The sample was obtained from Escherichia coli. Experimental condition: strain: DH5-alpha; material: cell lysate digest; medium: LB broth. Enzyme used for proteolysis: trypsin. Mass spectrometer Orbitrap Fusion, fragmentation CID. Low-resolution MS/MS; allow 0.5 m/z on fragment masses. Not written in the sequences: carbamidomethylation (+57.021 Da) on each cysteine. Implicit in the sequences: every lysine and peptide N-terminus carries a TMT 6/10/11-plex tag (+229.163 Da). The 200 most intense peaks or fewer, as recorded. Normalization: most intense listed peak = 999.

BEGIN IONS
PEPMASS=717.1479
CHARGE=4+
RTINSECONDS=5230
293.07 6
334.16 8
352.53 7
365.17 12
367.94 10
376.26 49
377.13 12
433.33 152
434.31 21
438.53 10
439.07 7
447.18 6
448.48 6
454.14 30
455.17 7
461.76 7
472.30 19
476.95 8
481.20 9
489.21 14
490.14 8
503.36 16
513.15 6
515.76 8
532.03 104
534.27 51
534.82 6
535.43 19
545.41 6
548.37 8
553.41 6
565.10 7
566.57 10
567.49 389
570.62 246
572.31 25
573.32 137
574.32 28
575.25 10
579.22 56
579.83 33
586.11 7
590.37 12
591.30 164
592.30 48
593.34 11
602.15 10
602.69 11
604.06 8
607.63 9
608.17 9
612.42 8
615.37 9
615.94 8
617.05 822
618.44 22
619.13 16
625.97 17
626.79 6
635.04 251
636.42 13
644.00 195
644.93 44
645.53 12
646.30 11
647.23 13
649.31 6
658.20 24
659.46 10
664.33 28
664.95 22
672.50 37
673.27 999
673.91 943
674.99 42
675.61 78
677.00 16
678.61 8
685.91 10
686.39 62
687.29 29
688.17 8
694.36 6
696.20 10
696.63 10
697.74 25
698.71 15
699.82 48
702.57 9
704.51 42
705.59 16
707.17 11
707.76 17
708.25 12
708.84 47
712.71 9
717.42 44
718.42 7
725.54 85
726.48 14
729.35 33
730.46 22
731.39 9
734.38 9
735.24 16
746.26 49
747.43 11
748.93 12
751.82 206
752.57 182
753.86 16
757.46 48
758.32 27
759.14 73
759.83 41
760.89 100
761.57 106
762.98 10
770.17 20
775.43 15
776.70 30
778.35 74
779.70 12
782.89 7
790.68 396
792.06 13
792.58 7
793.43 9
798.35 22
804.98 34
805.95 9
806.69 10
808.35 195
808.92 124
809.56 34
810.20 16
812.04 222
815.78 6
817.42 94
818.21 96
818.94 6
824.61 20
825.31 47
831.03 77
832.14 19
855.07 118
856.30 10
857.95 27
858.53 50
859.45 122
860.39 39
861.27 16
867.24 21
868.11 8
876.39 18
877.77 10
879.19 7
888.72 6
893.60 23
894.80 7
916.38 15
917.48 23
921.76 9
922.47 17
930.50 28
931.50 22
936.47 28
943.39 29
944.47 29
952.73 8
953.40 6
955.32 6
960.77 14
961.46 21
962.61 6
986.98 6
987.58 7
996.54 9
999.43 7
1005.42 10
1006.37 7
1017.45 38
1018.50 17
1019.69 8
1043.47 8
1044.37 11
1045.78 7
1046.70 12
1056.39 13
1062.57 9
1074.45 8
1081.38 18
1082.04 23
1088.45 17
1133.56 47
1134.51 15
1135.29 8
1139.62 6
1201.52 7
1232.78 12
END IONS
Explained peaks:
  673.27 b12++
  617.05 b11++
  790.68 b14++
  567.49 b10++
  751.82 y12-H2O++
  644.00 y10++
  591.30 y4+
  433.33 y2+
  573.32 y4-H2O+
  808.92 y13-NH3++ or y13-H2O++
  859.45 b7-NH3+
  855.07 b15++
  532.03 b9++
  760.89 y12++
  817.42 y13++
  725.54 y11++
  686.39 y5-H2O+
  534.27 y3+
  376.26 y1+
  592.30 y4+ iso1
  757.46 y6-H2O+
  1133.56 b10+
  704.51 y5+
  860.39 b7-NH3+ iso1
  729.35 b6+
  687.29 y5-H2O+ iso1
  758.32 y6-H2O+ iso1
  434.31 y2+ iso1
  867.24 y14++
  961.46 y7+
  705.59 y5+ iso1
  1134.51 b10+ iso1
  377.13 y1+ iso1
  962.61 y7+ iso1
ID: TQGAAAFEGAVIAYEPVWAIGTGK
Posterior probability: 0.99
PTMs: only the fixed ones
Elemental formula: C127[13C]8H207N29[15N]2O37
Calculated monoisotopic mass: 2864.5478 Da
Precursor error: +5.1 ppm
Intensity explained: 49%
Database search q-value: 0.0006
Taxon: Escherichia coli
Observed mass: 2864.562 Da
Order taken from the database: T1-A6, F7-G9, P16-V17, W18-A19